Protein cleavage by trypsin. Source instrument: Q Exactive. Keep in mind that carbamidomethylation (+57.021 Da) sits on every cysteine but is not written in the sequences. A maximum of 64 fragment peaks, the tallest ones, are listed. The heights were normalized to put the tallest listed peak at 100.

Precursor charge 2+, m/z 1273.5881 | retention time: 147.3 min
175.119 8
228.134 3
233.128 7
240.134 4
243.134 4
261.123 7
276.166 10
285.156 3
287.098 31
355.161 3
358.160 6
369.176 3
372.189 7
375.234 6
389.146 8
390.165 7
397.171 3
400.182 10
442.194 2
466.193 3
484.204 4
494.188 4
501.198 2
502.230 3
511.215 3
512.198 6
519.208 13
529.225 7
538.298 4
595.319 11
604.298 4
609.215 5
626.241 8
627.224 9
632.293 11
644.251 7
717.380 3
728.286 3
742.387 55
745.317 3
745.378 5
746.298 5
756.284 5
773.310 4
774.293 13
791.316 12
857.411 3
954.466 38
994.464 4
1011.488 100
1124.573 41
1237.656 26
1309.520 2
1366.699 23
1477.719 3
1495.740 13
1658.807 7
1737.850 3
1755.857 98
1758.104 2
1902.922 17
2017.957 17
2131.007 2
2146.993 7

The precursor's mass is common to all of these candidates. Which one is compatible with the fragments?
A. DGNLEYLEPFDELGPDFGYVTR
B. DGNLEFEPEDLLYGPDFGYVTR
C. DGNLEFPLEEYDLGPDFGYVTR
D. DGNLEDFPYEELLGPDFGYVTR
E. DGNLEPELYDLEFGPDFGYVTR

DGNLEDFPYEELLGPDFGYVTR, option D. Totals of matched b and y ions: 15 for A, 14 for B, 15 for C, 24 for D and 14 for E.

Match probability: 99%
What each peak is:
175.119	y1+
228.134	internal-NL
233.128	internal-PY-CO
243.134	internal-LE
261.123	internal-PY
276.166	y2+
285.156	internal-GNL
287.098	b3+
358.160	internal-LED
372.189	a4+
375.234	y3+
390.165	internal-PYE
400.182	b4+
511.215	b5-H2O+
512.198	b5-NH3+
519.208	internal-PYEE
529.225	b5+
538.298	y4+
595.319	y5+
626.241	b6-H2O+
627.224	b6-NH3+
632.293	internal-PYEEL
644.251	b6+
742.387	y6+
745.378	internal-PYEELL
773.310	b7-H2O+
774.293	b7-NH3+
791.316	b7+
857.411	y7+
954.466	y8+
994.464	y9-NH3+
1011.488	y9+
1124.573	y10+
1237.656	y11+
1309.520	b11+
1366.699	y12+
1477.719	y13-H2O+
1495.740	y13+
1658.807	y14+
1737.850	y15-H2O+
1755.857	y15+
1902.922	y16+
2017.957	y17+
2146.993	y18+